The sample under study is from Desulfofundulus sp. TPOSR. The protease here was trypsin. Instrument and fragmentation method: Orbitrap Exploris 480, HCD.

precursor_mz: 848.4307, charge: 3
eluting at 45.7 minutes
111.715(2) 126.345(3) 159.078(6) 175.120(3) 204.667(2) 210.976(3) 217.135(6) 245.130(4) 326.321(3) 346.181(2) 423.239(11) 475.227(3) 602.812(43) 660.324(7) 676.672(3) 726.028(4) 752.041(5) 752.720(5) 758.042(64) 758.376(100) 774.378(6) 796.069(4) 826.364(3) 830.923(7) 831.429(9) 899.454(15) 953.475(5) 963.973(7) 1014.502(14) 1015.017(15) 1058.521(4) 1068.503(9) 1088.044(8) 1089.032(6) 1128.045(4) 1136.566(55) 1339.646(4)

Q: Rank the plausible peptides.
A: TGIPFTEHLIDDYRLAYDTFR, near certain

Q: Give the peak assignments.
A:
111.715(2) [?] 126.345(3) [?] 159.078(6) [b2] 175.120(3) [y1] 204.667(2) [?] 210.976(3) [?] 217.135(6) [internal PF-CO] 245.130(4) [internal PF] 326.321(3) [?] 346.181(2) [internal PFT] 423.239(11) [y3] 475.227(3) [?] 602.812(43) [y9^2] 660.324(7) [y10^2] 676.672(3) [?] 726.028(4) [?] 752.041(5) [?] 752.720(5) [?] 758.042(64) [y18^3] 758.376(100) [y18^3 13C] 774.378(6) [y12^2] 796.069(4) [?] 826.364(3) [?] 830.923(7) [y13^2] 831.429(9) [y13^2 13C] 899.454(15) [y14^2] 953.475(5) [?] 963.973(7) [y15^2] 1014.502(14) [y16^2] 1015.017(15) [?] 1058.521(4) [?] 1068.503(9) [?] 1088.044(8) [y17^2] 1089.032(6) [?] 1128.045(4) [y18-NH3^2] 1136.566(55) [y18^2] 1339.646(4) [b12]